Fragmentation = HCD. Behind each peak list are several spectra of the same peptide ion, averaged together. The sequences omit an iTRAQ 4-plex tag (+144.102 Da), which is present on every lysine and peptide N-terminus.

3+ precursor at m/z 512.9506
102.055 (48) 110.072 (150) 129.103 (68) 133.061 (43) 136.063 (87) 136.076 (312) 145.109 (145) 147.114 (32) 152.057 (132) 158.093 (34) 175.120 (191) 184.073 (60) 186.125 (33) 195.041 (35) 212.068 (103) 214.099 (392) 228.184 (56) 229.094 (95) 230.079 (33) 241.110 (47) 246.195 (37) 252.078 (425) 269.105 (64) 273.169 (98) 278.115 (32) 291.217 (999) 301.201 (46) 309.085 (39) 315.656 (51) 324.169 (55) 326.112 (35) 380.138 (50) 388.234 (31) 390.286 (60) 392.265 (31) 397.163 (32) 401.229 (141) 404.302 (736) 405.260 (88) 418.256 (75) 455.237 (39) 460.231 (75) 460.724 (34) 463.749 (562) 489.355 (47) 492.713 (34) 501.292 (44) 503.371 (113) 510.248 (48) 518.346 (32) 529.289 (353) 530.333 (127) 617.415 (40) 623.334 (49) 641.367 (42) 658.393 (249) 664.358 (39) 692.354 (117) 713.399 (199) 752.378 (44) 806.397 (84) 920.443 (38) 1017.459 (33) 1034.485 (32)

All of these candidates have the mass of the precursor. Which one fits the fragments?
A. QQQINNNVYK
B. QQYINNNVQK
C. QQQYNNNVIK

C fits best. Ion matches (b and y): 4 for A, 4 for B and 11 for C.

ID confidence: 99%
Identified fragments: 291.22 is y1; 404.30 is y2; 503.37 is y3; 617.42 is y4; 273.17 is b1; 401.23 is b2; 529.29 is b3; 692.35 is b4; 806.40 is b5; 920.44 is b6; 1034.49 is b7; 1017.46 is b7-NH3; 501.29 is a3; 664.36 is a4; 229.09 is internal NN; 278.12 is internal YN; 136.08 is imm(Y); 145.11 is intact tag